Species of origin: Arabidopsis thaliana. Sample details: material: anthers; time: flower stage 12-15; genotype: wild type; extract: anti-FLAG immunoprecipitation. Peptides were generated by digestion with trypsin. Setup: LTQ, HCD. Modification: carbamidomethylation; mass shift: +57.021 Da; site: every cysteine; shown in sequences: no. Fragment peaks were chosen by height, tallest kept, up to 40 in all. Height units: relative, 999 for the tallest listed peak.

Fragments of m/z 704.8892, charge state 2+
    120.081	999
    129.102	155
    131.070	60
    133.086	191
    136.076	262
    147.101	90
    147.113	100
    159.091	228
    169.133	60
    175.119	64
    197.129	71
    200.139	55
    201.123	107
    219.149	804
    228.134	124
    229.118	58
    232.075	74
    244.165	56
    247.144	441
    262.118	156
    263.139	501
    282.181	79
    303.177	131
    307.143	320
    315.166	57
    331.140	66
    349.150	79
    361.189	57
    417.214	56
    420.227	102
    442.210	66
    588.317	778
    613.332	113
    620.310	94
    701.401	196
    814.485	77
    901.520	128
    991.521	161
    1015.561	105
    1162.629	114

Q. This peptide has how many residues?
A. Length: 12 residues.

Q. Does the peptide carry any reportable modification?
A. No.

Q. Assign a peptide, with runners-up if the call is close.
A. FVFNSLLPAICK
Confidence: 0.99

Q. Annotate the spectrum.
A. 147.113 y1, 307.143 y2, 420.227 y3, 588.317 y5, 701.401 y6, 814.485 y7, 901.520 y8, 1015.561 y9, 1162.629 y10, 247.144 b2, 129.102 y1-H2O, 219.149 a2, 201.123 internal SL, 262.118 internal FN, 282.181 internal LPA, 315.166 internal NSL, 331.140 internal FNS-H2O, 349.150 internal FNS, 361.189 internal VFN, 442.210 internal PAIC, 120.081 imm(F)

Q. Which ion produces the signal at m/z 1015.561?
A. m/z 1015.561 is labelled y9, which refers to the last 9 residues (NSLLPAICK), charge 1+.

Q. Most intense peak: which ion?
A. Ion imm(F) is the peak at m/z 120.081: the immonium ion of phenylalanine.